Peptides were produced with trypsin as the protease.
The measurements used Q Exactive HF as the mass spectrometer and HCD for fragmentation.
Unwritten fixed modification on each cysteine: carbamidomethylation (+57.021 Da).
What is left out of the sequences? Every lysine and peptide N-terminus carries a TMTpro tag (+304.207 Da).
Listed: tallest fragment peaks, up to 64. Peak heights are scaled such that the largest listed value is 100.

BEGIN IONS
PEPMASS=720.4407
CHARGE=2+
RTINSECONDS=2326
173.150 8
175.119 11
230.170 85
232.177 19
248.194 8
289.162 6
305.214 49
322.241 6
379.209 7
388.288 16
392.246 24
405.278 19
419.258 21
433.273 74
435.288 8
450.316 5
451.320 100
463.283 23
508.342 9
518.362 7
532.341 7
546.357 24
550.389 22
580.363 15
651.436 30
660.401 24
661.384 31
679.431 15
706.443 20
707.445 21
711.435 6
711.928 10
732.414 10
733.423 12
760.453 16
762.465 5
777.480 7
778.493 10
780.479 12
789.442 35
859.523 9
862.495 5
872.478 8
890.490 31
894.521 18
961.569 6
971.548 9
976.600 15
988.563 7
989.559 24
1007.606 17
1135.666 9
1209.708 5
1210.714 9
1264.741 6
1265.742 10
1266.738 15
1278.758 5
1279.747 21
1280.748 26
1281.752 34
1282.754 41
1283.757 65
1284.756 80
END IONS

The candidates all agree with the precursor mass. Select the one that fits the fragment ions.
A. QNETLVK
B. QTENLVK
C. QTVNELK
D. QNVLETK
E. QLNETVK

Choice E, QLNETVK. How many b and y ions match? 6 for A, 6 for B, 4 for C, 4 for D and 12 for E.

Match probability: 99%
Peak identities: 451.320 (y1), 550.389 (y2), 651.436 (y3), 780.479 (y4), 894.521 (y5), 1007.606 (y6), 433.273 (b1), 546.357 (b2), 660.401 (b3), 789.442 (b4), 890.490 (b5), 989.559 (b6), 762.465 (y4-H2O), 872.478 (b5-H2O), 971.548 (b6-H2O), 405.278 (a1), 518.362 (a2), 862.495 (a5), 961.569 (a6), 711.435 (prec-H2O 2+), 711.928 (prec-NH3 2+), 305.214 (tag ion)